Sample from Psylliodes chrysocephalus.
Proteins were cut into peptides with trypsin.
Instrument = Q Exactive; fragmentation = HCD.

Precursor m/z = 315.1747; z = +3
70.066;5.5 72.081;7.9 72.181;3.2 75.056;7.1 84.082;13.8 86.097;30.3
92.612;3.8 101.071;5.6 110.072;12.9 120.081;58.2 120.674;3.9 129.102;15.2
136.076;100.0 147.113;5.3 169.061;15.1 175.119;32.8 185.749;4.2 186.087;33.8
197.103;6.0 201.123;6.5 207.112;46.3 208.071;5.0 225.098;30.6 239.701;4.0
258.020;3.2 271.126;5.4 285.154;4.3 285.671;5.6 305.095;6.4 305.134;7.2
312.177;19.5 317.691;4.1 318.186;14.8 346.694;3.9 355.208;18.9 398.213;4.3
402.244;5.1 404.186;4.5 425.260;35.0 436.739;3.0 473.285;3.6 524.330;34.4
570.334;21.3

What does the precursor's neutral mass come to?
M = (m/z − 1.00728) × 3 = 942.502 Da.

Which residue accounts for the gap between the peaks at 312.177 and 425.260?
Gap 113.083: leucine or isoleucine (L/I), residue mass 113.084.

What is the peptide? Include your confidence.
AYGQVLHR (99%)

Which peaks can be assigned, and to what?
136.076 imm. Y; 207.112 a2; 425.260 y3; 524.330 y4; 186.087 internal-GQ; 175.119 y1; 86.097 imm. L/I; 312.177 y2; 355.208 y6(2+); 318.186 y5-NH3(2+); 110.072 imm. H; 72.081 imm. V; 101.071 imm. Q; 285.154 internal-GQV; 346.694 y6-NH3(2+); 436.739 y7(2+)

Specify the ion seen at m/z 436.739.
m/z 436.739 = y7(2+); the last 7 residues (YGQVLHR), charge 2+.